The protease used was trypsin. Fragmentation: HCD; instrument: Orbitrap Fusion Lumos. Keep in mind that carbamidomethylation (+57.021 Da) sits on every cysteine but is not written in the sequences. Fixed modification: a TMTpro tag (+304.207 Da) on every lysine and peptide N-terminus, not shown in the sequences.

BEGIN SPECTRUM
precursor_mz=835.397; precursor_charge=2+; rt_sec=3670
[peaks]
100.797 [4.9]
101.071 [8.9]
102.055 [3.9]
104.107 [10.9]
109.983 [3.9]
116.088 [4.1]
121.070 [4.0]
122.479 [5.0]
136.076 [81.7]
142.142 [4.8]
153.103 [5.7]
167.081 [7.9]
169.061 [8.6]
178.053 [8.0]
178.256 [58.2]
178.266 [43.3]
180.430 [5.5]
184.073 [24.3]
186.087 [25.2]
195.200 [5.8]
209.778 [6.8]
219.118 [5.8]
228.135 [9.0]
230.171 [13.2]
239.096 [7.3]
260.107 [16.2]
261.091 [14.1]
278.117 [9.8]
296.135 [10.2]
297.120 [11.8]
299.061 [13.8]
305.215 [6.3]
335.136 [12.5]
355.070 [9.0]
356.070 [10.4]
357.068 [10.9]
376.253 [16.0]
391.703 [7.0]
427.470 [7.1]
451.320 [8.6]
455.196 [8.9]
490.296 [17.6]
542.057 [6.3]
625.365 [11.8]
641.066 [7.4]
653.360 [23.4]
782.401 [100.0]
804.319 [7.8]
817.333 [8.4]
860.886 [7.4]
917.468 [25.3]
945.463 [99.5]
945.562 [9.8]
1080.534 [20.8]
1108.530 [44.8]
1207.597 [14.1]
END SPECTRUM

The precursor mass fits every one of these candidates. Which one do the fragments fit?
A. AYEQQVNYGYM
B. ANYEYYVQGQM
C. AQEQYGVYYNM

Answer B: ANYEYYVQGQM. Matched b and y ions stand at 1 for A, 9 for B and 1 for C.

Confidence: 99%
Annotation: y2 (278.117); y3 (335.136); b1 (376.253); b2 (490.296); b3 (653.360); b4 (782.401); b5 (945.463); b6 (1108.530); b7 (1207.597); y2-H2O (260.107); y2-NH3 (261.091); a3 (625.365); a5 (917.468); a6 (1080.534); internal QG (186.087); internal VQ (228.135); imm. Q (101.071); imm. E (102.055); imm. Y (136.076); tag ion (305.215)